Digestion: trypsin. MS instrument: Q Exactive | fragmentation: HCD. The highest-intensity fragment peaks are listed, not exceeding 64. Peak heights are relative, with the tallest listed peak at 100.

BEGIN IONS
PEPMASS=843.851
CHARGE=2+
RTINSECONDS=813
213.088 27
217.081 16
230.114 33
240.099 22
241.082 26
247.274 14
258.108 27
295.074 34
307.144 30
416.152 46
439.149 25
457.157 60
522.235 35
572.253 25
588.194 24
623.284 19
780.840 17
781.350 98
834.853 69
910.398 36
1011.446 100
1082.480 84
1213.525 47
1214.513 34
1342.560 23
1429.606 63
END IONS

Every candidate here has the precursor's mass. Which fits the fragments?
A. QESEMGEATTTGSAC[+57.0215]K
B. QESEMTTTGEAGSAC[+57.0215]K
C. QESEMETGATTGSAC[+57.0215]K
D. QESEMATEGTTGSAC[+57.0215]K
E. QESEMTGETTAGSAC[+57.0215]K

D

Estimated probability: 0.99
Fragment assignments: 307.144 y2 +C[+57.0215]K | 522.235 y5 +GSA | 623.284 y6 +T | 781.350 y8 +GT | 910.398 y9 +E | 1011.446 y10 +T | 1082.480 y11 +A | 1213.525 y12 +M | 1342.560 y13 +E | 1429.606 y14 +S | 258.108 b2 +QE | 240.099 b2-H2O | 241.082 b2-NH3 | 457.157 b4-NH3 | 588.194 b5-NH3 | 230.114 a2 | 834.853 precursor-H2O^2 | 217.081 internal ES